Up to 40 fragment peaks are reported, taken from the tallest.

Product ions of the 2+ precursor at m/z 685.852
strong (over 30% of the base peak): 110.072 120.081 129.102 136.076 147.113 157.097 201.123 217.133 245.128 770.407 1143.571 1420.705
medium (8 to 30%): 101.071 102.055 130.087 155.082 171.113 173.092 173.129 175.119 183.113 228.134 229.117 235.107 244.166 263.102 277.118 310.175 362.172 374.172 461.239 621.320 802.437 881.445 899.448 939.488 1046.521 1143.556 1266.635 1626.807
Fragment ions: [(102.055, "Imm-E"), (120.081, "Imm-F"), (129.102, "a2"), (130.087, "y1-17"), (136.076, "Imm-Y"), (147.113, "y1"), (157.097, "b2"), (217.133, "internal PF-28"), (228.134, "b3"), (245.128, "internal PF"), (277.118, "internal FE"), (310.175, "y2"), (362.172, "internal PTY"), (374.172, "internal PFE"), (461.239, "internal PTYV"), (770.407, "y6"), (881.445, "y7-18"), (899.448, "y7"), (1046.521, "y8"), (1143.571, "y9")]
Putative peptide: VGAPFEPTYVYK
Estimated probability: 0.99
Runners-up: none
Chemical formula: C67H95N13O18
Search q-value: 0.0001
Protein's organism: Danio rerio
Order not fixed by the main ion series: V1-G2, P7-V10

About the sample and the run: The sample originates from Danio rerio. Sample details: material: larval heads. The protease here was trypsin. The peptides were measured on Q Exactive. Where isotope peaks gave a fragment's charge, it was converted to its singly charged m/z.